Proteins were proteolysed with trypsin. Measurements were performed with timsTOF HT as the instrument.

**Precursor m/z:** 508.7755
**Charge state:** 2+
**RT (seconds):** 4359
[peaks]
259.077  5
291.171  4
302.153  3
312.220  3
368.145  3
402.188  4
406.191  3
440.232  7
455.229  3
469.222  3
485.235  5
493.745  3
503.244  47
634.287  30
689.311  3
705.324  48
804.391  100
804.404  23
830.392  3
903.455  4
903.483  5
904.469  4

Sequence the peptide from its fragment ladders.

The neutral mass is 1015.536 Da for the 2+ precursor at m/z 508.7755.

Stepping through the y ions from the C-terminus, beginning from water plus a proton (19.018):
y 291.171: +272.153 = an unresolved gap
y 406.191: +115.020 = D
y 503.244: +97.053 = P
y 634.287: +131.043 = M
y 705.324: +71.037 = A
y 804.391: +99.067 = V
y 903.455: +99.064 = V
What remains between the final y ion and the whole peptide (MH+)? 113.09 = L/I

Putting the steps together: LVVAMPD[272.153]. This is not a full sequence. L stands for leucine or isoleucine, which have the same mass.

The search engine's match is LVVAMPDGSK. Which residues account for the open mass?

The gap of 272.153 is GSK, calculated 272.148.
The peptide's calculated mass is 1015.537 Da.

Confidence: very high, 99%
Peak identities: 291.171 [y3]; 302.153 [internal-VAM]; 406.191 [y4]; 485.235 [y5-H2O]; 503.244 [y5]; 634.287 [y6]; 705.324 [y7]; 804.391 [y8]; 903.455 [y9]